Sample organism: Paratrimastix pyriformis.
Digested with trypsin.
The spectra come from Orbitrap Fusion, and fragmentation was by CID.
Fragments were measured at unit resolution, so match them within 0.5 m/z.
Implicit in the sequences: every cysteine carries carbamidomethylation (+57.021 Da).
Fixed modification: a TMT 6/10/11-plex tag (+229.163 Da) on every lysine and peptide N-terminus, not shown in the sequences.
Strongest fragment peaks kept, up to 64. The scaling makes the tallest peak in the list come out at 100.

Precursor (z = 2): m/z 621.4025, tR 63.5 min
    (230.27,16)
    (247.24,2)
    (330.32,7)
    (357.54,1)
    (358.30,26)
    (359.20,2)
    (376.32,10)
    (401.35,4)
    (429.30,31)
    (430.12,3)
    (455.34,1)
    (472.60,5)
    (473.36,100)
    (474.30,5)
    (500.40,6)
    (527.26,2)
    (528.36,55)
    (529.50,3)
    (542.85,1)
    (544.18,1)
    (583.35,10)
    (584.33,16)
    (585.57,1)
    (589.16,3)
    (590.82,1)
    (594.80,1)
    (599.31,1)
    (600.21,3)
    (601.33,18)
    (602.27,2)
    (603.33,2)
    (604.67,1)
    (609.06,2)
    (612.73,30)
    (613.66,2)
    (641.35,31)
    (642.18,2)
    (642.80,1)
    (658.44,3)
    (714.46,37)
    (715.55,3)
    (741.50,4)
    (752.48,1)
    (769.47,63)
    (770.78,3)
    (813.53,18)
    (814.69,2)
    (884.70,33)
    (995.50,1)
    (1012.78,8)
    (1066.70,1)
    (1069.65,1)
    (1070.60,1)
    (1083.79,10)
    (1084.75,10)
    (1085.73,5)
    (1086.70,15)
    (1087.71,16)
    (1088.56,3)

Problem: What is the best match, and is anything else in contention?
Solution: QAVIQPK (confident)

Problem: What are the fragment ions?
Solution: 376.32 -> y1+, 473.36 -> y2+, 601.33 -> y3+, 714.46 -> y4+, 813.53 -> y5+, 884.70 -> y6+, 358.30 -> b1+, 429.30 -> b2+, 528.36 -> b3+, 641.35 -> b4+, 769.47 -> b5+, 583.35 -> y3-H2O+, 584.33 -> y3-NH3+, 330.32 -> a1+, 401.35 -> a2+, 500.40 -> a3+, 741.50 -> a5+, 612.73 -> precursor-H2O++, 430.12 -> b2+ isotope, 474.30 -> y2+ isotope, 529.50 -> b3+ isotope, 602.27 -> y3+ isotope, 642.18 -> b4+ isotope, 715.55 -> y4+ isotope, 814.69 -> y5+ isotope